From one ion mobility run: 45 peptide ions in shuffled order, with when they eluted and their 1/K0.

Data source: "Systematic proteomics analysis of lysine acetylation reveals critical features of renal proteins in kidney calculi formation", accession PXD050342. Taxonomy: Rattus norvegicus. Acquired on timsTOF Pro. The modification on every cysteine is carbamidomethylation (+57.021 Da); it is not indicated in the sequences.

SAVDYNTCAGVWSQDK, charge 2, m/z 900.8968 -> 1/K0 1.125, RT 37.7 min
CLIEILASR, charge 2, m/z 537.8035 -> 1/K0 0.880, RT 63.4 min
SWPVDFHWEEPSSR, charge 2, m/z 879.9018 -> 1/K0 1.118, RT 64.7 min
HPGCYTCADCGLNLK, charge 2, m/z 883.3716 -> 1/K0 1.162, RT 26.5 min
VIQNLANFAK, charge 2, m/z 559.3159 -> 1/K0 0.914, RT 42.3 min
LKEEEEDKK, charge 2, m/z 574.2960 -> 1/K0 0.892, RT 4.7 min
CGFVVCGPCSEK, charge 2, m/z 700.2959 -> 1/K0 0.968, RT 31.7 min
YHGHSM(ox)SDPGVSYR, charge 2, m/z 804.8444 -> 1/K0 1.053, RT 8.0 min
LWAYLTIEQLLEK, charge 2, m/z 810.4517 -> 1/K0 1.113, RT 82.9 min
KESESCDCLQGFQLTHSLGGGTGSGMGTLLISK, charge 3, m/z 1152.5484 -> 1/K0 1.157, RT 68.6 min
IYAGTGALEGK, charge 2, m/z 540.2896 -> 1/K0 0.886, RT 23.0 min
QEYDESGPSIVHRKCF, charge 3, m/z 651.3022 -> 1/K0 0.862, RT 24.6 min
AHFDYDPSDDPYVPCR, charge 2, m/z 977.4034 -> 1/K0 1.162, RT 41.3 min
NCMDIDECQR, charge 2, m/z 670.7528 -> 1/K0 0.960, RT 16.4 min
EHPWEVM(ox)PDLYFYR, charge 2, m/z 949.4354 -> 1/K0 1.159, RT 68.4 min
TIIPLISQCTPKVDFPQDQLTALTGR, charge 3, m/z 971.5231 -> 1/K0 1.076, RT 79.2 min
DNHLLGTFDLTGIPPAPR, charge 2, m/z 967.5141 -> 1/K0 1.215, RT 76.0 min
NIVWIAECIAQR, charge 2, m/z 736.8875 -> 1/K0 1.052, RT 74.9 min
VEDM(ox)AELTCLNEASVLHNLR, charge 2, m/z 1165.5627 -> 1/K0 1.323, RT 62.9 min
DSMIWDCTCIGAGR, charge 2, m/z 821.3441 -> 1/K0 1.069, RT 57.8 min
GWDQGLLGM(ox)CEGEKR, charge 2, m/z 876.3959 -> 1/K0 1.150, RT 38.9 min
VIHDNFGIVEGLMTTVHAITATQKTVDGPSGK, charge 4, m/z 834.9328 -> 1/K0 1.106, RT 79.6 min
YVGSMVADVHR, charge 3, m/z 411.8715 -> 1/K0 0.780, RT 22.7 min
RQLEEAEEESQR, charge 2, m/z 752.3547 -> 1/K0 1.014, RT 8.1 min
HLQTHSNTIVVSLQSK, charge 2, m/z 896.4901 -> 1/K0 1.159, RT 25.0 min
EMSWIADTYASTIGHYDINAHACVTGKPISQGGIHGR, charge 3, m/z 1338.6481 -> 1/K0 1.271, RT 65.6 min
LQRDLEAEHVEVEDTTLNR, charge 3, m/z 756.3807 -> 1/K0 0.960, RT 32.9 min
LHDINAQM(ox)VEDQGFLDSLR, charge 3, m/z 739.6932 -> 1/K0 0.919, RT 60.5 min
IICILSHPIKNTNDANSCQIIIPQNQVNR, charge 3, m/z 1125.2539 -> 1/K0 1.198, RT 55.4 min
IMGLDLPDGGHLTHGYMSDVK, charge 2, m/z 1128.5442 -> 1/K0 1.275, RT 60.5 min
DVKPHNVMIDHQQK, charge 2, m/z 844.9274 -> 1/K0 1.084, RT 9.3 min
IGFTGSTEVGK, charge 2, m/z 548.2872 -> 1/K0 0.888, RT 27.5 min
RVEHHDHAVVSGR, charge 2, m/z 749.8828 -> 1/K0 1.014, RT 6.2 min
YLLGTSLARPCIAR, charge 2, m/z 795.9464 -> 1/K0 1.154, RT 49.1 min
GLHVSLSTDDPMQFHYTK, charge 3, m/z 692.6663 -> 1/K0 0.946, RT 50.3 min
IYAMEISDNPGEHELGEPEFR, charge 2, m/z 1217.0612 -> 1/K0 1.326, RT 57.5 min
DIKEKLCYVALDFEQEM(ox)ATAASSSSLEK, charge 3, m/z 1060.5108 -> 1/K0 1.096, RT 73.4 min
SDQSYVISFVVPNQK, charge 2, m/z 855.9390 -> 1/K0 1.089, RT 66.7 min
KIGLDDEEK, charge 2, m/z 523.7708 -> 1/K0 0.905, RT 11.0 min
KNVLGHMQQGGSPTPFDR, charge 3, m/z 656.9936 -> 1/K0 0.874, RT 26.4 min
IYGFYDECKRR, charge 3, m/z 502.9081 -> 1/K0 0.787, RT 21.9 min
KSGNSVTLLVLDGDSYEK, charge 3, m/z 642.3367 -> 1/K0 0.905, RT 53.8 min
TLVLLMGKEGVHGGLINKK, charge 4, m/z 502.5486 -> 1/K0 0.801, RT 43.2 min
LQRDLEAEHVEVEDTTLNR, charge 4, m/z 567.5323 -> 1/K0 0.871, RT 33.0 min
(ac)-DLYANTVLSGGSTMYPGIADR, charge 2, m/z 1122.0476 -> 1/K0 1.280, RT 79.2 min